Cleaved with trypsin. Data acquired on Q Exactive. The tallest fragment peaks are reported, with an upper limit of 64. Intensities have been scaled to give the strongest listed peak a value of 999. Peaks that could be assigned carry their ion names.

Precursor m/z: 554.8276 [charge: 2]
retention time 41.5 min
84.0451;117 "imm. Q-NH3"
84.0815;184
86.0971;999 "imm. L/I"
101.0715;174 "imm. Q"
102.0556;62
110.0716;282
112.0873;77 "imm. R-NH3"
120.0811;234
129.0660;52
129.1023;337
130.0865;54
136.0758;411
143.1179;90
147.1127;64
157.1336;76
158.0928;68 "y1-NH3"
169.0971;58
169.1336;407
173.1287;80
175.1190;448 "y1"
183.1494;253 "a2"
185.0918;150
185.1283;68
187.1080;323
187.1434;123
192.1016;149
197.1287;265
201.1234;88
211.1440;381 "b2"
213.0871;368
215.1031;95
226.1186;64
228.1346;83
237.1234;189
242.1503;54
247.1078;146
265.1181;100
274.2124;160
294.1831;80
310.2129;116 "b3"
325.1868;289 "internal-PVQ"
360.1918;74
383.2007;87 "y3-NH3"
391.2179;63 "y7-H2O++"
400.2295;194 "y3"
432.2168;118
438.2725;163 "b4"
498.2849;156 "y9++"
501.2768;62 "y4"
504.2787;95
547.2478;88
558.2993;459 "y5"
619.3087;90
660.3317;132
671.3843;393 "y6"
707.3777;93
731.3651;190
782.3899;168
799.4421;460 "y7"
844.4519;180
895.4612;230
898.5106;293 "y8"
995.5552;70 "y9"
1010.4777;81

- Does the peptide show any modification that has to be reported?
  Negative.

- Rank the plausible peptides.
  LPVQLGTPQR [99%]

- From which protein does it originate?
  diacylglycerol O-acyltransferase (MXAN_1127, Q1DD86), residues 321 to 330.